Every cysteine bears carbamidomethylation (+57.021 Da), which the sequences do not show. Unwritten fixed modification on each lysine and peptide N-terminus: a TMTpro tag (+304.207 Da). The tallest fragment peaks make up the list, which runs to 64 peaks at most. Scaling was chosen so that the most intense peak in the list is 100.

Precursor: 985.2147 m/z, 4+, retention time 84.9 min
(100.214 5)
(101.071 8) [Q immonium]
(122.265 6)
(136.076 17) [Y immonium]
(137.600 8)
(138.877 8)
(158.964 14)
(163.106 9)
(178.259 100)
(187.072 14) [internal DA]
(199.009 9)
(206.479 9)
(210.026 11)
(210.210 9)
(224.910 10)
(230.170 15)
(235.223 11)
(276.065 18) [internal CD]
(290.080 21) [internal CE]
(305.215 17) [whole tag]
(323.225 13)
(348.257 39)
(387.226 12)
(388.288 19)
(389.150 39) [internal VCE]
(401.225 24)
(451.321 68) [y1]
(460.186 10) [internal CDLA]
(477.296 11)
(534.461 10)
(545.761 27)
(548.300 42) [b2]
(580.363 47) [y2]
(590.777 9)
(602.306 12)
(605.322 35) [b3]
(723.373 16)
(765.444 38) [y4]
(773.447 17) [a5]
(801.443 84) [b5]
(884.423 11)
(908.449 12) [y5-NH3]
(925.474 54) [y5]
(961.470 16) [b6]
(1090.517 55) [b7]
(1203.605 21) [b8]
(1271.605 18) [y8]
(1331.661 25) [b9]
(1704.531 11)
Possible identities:
1. QDGPVCELQICDLAVEDAGEYSCVCGQEK 90%
Modified residues: only the fixed ones
Mass error: +4.1 ppm
Cleavages seen: 12 of 28
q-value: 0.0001
Protein match: Obscurin (Obscn, A2AAJ9)
Position in protein: 4179-4207
Species: Mus musculus
Neutral mass: 3936.830 Da
Order not shown by the fragments: Q1-D2, P4-V5, I10-Y21, S22-V24, G26-Q27

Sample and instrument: Organism: Mus musculus. Sample conditions: material: heart. Digestion was done with trypsin. Spectra were acquired by HCD fragmentation; the instrument was Orbitrap Fusion Lumos.